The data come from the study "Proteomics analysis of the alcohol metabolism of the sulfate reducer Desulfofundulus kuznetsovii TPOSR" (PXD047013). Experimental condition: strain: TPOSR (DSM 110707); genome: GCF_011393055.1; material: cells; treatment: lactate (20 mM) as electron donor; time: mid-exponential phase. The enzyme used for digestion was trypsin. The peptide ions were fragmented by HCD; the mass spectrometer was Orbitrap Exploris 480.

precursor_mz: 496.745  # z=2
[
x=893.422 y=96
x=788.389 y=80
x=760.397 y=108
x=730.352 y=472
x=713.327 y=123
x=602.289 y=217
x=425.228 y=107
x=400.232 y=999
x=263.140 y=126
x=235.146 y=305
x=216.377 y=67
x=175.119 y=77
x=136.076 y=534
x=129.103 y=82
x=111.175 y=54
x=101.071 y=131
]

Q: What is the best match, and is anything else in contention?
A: VYQSDPGAR
Certainty: 99%

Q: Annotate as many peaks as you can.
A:
mz,ion
101.071,imm. Q
136.076,imm. Y
175.119,y1
235.146,a2
263.140,b2
400.232,y4
602.289,y6
713.327,y7-NH3
730.352,y7
893.422,y8

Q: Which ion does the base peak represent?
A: The ion at m/z 400.232 is y4, corresponding to the last 4 residues (PGAR), charge 1+.